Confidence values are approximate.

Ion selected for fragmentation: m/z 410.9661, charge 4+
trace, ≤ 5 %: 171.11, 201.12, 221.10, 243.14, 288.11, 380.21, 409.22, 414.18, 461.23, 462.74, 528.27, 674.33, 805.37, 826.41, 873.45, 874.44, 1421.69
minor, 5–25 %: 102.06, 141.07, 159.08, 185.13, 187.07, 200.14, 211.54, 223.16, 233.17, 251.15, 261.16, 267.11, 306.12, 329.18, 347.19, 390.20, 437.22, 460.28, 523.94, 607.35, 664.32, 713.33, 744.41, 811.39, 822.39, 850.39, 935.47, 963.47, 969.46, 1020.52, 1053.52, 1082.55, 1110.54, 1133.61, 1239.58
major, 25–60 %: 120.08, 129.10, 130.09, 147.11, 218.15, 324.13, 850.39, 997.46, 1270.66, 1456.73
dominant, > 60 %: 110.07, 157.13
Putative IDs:
* ALGEHLFEHFIEAK	very high, 99%
PTMs: none | Matched intensity: 76% | Cleavages seen: 12 of 13 | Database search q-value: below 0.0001 | From protein: Glutamine synthetase (glnA, P12425) | Order taken from the database: G3-E4
Ions assigned: 102.06: imm(E) | 110.07: imm(H) | 120.08: imm(F) | 129.10: y1-H2O | 130.09: y1-NH3 | 147.11: y1 | 157.13: a2 | 159.08: int GE-CO | 171.11: int LG | 185.13: b2 | 187.07: int GE | 200.14: y2-H2O | 201.12: y2-NH3 | 218.15: y2 | 223.16: int HL-CO | 233.17: int LF-CO | 243.14: int IE | 251.15: int HL | 261.16: int LF | 267.11: int EH | 306.12: int GEH-H2O | 324.13: int GEH | 329.18: y3-H2O | 347.19: y3 | 390.20: int LFE | 414.18: int FEH | 437.22: int LGEH | 460.28: y4 | 523.94: y13+++ | 607.35: y5 | 744.41: y6 | 873.45: y7 | 1020.52: y8 | 1133.61: y9 | 1270.66: y10 | 1456.73: y12

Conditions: The sample under study is from Bacillus subtilis subsp. subtilis str. 168. The sample: strain: 168. Digested with trypsin. The spectra were recorded on Q Exactive.